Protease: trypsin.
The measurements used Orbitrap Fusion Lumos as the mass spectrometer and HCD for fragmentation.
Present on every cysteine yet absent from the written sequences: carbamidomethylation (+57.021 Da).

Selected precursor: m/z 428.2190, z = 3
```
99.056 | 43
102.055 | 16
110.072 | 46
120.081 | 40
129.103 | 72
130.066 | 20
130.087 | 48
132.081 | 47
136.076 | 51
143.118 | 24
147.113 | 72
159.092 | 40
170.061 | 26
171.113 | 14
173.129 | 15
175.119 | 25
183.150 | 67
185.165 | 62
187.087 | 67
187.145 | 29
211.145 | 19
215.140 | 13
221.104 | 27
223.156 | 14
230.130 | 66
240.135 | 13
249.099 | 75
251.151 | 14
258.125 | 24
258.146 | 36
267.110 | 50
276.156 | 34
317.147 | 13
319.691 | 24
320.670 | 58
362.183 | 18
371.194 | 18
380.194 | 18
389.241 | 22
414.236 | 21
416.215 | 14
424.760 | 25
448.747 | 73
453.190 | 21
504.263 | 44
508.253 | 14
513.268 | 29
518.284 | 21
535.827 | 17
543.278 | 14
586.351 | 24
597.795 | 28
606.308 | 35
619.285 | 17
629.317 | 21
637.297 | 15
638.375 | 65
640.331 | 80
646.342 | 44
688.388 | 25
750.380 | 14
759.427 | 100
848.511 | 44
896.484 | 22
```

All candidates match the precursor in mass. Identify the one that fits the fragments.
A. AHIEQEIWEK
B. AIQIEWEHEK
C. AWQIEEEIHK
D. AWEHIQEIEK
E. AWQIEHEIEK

AWEHIQEIEK, listed as D.

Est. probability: 0.99
Peak labels:
102.055	Imm-E
110.072	Imm-H
129.103	y1-H2O+
130.087	y1-NH3+
147.113	y1+
159.092	Imm-W
230.130	a2+
258.125	b2+
258.146	y2-H2O+
276.156	y2+
362.183	EHI-H2O internal
371.194	IQE internal
380.194	EHI internal
389.241	y3+
448.747	y7++
453.190	WEH internal
504.263	y8-H2O++
508.253	EHIQ internal
513.268	y8++
518.284	y4+
597.795	y9-NH3++
606.308	y9++
629.317	y5-NH3+
646.342	y5+
759.427	y6+
896.484	y7+